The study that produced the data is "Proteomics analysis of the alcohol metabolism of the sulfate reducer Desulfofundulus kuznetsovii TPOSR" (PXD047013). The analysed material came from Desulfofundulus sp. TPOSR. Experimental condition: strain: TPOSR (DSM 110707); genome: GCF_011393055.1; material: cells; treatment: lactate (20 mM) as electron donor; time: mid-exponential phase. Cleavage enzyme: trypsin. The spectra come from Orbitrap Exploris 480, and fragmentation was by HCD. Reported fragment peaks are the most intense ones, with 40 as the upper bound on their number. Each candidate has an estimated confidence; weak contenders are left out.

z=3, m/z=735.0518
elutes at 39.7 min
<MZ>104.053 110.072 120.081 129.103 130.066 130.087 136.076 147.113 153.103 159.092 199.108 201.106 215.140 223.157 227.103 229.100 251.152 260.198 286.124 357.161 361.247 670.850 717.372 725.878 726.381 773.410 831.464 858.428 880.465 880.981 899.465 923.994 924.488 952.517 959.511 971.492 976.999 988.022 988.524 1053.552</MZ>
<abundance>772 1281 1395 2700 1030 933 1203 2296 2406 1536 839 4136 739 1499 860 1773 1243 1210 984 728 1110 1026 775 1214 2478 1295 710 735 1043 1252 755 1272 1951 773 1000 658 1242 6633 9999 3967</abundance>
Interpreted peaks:
147.113 → y1 +K
260.198 → y2 +I
361.247 → y3 +T
773.410 → y13++
923.994 → y16++ +STI
959.511 → y17++ +A
988.022 → y18++ +G
1053.552 → y19++ +M
229.100 → b2 +PM
286.124 → b3 +G
357.161 → b4 +A
129.103 → y1-H2O
130.087 → y1-NH3
201.106 → a2
215.140 → int. TI
104.053 → immonium M
159.092 → immonium W
924.488 → y16++ iso1
988.524 → y18++ iso1
First choice: PMGASTIPLRGSEDIMWTIK, probability 0.90
Modifications: none
Formula: C97H159N25O29S2
Calculated mass: 2202.1177 Da
Cleavages seen: 8 of 19
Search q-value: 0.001
From protein: Dissimilatory adenylylsulfate reductase beta subunit (SAMN02745219_03057, A0A1M6L4Y0)
Observed mass: 2202.134 Da
Specificity: one end was not made by the enzyme